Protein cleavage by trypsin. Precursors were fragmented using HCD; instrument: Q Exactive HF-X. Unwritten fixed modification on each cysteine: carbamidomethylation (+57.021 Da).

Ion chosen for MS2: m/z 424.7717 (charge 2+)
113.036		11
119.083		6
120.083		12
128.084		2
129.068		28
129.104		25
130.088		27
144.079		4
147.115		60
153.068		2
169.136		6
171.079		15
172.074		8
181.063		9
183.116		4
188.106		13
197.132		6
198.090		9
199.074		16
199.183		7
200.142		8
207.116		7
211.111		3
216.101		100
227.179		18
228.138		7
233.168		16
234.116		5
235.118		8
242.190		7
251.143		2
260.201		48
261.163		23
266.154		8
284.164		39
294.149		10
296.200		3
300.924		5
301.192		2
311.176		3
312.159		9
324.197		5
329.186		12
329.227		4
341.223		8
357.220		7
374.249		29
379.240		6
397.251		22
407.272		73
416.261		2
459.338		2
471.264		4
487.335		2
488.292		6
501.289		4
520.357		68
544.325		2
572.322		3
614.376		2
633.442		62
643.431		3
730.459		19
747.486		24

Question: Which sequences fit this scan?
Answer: TNILFLK
Confidence in the match: 0.99

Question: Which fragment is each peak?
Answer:
y(1) 147.115
y(2) 260.201
y(3) 407.272
y(4) 520.357
y(5) 633.442
y(6) 747.486
y(6)++ 374.249
b(2) 216.101
b(3) 329.186
y(1)-H2O 129.104
y(1)-NH3 130.088
y(2)-H2O 242.190
y(6)-NH3 730.459
b(2)-H2O 198.090
b(2)-NH3 199.074
b(3)-H2O 311.176
b(3)-NH3 312.159
b(5)-NH3 572.322
a(2) 188.106
a(3) 301.192
precursor-NH3++ 416.261
int(IL-CO) 199.183
int(NI-CO) 200.142
int(IL) 227.179
int(NI) 228.138
int(LF-CO) 233.168
int(LF) 261.163
int(NIL) 341.223
int(ILFL) 487.335
int(NILF) 488.292
immonium F 120.083

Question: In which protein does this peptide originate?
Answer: Pyruvate carboxylase (CNY62_02285, A0A1D2LTM3, Brochothrix thermosphacta), residues 426 to 432; the same sequence is also encoded elsewhere (other genes: 1).

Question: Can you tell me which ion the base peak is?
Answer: Assignment for m/z 216.101: b(2), i.e. the first 2 residues (TN), charge 1+.

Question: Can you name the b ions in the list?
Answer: b2 and b3.